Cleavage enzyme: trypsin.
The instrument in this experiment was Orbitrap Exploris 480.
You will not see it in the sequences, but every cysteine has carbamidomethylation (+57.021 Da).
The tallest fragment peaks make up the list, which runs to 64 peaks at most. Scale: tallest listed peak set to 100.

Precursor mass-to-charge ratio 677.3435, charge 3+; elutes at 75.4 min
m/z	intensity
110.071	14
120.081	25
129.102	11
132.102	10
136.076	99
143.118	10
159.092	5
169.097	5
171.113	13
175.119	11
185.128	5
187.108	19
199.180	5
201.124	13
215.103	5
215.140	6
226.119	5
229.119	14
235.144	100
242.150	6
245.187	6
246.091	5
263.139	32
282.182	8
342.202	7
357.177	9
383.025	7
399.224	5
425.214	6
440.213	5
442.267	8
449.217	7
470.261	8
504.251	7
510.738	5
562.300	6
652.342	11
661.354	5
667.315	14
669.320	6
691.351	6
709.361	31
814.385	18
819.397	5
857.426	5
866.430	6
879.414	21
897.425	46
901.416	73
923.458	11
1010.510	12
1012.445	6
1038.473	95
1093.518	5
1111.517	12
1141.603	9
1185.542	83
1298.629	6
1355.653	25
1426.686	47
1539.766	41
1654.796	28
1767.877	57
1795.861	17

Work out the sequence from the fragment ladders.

Precursor m/z 677.3435, charge 3+, neutral mass 2029.009 Da.

y ladder as read from the C-terminus, with water plus a proton (19.018) as the base:
y1 175.119: +156.101 = R
y? 504.251: +329.132 = unidentified residues
y? 667.315: +163.064 = Y
y? 814.385: +147.070 = F
y? 901.416: +87.031 = S
y? 1038.473: +137.057 = H
y? 1185.542: +147.069 = F
y? 1298.629: +113.087 = L/I
y? 1355.653: +57.024 = G
y? 1426.686: +71.033 = A
y? 1539.766: +113.080 = L/I
y? 1654.796: +115.030 = D
y? 1767.877: +113.081 = L/I
End of the y ladder to MH+: 262.14 = maybe V + Y; order not shown

The steps fix <gap 262.14>LDLAGLFHSFY<gap 329.132>R, where a mass stands for residues that they leave open. Read L as L or I.

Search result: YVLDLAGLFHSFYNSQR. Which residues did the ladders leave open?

- YV: calculated 262.132, observed 262.14
- NSQ: calculated 329.134, observed 329.132
Whole peptide: calculated 2029.006 Da, measured 2029.009.

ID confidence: 99%
Ion assignments: 110.07: immonium H, 120.08: immonium F, 136.08: immonium Y, 143.12: internal-GL-CO, 171.11: internal-GL, 175.12: y1, 185.13: internal-LA, 201.12: internal-LD-CO, 229.12: internal-LD, 235.14: a2, 242.15: internal-LAG, 263.14: b2, 342.20: internal-LDL, 357.18: internal-DLAG, 504.25: y4, 510.74: y8-H2O 2+, 667.32: y5, 669.32: y11-H2O 2+, 814.39: y6, 901.42: y7, 1038.47: y8, 1185.54: y9, 1298.63: y10, 1355.65: y11, 1426.69: y12, 1539.77: y13, 1654.80: y14, 1767.88: y15